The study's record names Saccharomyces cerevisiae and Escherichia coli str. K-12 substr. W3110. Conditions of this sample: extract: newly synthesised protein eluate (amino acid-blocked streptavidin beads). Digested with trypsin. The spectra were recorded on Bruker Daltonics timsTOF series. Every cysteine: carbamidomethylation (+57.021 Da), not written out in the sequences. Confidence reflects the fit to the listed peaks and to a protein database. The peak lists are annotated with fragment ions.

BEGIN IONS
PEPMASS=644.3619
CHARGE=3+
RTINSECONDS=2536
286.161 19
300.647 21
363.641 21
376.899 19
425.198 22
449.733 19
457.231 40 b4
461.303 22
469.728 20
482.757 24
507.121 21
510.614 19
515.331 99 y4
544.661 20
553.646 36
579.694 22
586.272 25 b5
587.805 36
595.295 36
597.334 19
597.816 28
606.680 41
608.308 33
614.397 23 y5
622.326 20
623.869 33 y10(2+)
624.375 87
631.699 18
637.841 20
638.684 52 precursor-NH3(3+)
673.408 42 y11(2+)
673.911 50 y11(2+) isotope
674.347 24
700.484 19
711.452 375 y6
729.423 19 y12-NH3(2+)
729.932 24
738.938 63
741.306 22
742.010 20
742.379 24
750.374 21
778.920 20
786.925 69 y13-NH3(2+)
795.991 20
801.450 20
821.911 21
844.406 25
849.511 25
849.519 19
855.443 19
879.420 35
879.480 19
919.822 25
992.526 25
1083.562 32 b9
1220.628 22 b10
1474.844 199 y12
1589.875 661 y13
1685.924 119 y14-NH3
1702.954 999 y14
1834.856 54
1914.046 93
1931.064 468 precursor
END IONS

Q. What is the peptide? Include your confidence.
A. DILDEVIREHPVLLNR 99%

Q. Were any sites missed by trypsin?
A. 1 missed: after R8.